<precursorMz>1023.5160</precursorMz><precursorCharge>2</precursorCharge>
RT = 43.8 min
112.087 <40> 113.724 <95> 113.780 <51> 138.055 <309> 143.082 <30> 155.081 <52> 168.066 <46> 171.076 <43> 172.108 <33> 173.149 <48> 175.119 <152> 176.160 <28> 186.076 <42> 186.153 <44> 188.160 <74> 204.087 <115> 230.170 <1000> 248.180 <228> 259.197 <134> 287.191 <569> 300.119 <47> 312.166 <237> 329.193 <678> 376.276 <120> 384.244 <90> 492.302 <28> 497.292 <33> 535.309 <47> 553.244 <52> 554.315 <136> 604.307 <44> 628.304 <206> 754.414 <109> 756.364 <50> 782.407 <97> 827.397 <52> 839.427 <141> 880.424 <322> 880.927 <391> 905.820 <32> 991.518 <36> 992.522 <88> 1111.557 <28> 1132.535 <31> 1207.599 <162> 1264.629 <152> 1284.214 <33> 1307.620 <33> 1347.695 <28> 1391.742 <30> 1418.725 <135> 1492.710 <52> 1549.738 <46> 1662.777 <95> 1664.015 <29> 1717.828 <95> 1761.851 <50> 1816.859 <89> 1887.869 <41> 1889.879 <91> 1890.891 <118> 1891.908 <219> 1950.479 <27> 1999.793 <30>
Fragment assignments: 230.170 [tag ion], 329.193 [y3], 287.191 [b1], 880.927 [y19^2 M+1], 880.424 [y19^2], 312.166 [y3-NH3], 628.304 [y6], 1207.599 [y13], 1264.629 [y14], 175.119 [y1], 839.427 [b7], 554.315 [b4], 1418.725 [b14], 259.197 [a1], 754.414 [a6], 782.407 [b6], 1662.777 [y18], 1717.828 [b17], 384.244 [b2], 553.244 [internal PP[Oxidation]GPMG], 155.081 [internal GP], 827.397 [y9], 1492.710 [y16], 756.364 [y8], 300.119 [internal P[Oxidation]GE], 1549.738 [y17], 604.307 [y13^2], 171.076 [internal P[Oxidation]G], 112.087 [imm(R-NH3)], 497.292 [b3], 143.082 [internal P[Oxidation]G-CO], 1347.695 [b13]
Leading candidate: [TMT6plex]-GPP[Oxidation]GPMGPP[Oxidation]GLAGAP[Oxidation]GEPGR (likely, 70%)
Precursor neutral mass: 2045.017 Da

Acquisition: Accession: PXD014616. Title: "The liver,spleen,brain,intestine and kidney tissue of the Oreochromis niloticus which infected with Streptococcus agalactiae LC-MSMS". Sample origin: Oreochromis niloticus niloticus. The sample: fraction: 10. Digestion was done with trypsin. Instrument: Q Exactive (fragmentation by HCD).